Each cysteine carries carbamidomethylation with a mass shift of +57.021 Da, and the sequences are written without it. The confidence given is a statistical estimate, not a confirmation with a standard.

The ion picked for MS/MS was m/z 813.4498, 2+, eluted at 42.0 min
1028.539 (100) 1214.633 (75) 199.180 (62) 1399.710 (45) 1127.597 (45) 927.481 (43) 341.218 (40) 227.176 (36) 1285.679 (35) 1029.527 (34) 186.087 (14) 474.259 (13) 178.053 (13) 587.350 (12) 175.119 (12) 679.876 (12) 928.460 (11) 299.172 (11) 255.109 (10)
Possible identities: {"IINASVTNPELGLER": 0.99}
Modified residues: none
Error: +4.1 ppm
Matched intensity: 87%
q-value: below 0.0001
Measured neutral mass: 1624.885 Da
Order taken from the database: N8-E10, G12-E14
Fragment matches:
mz,ion
175.119,y1
474.259,y4
587.350,y5
927.481,y8
1028.539,y9
1127.597,y10
1214.633,y11
1285.679,y12
1399.710,y13
227.176,b2
341.218,b3
199.180,a2
186.087,internal NA
299.172,internal INA

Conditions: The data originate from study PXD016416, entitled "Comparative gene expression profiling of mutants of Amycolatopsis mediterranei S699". Taxonomy: Amycolatopsis mediterranei S699. Proteome profiling compares wild type Amycolatopsis mediterranei S699 with the mutant DCO#34, which produces 24-desmethylrifamycin B, at 42 h and 96 h of growth to study how rifamycin and its analog are made. A strain that does not produce the analog serves as negative control. The sample: material: cells. Digestion protease: trypsin. Instrument = Q Exactive.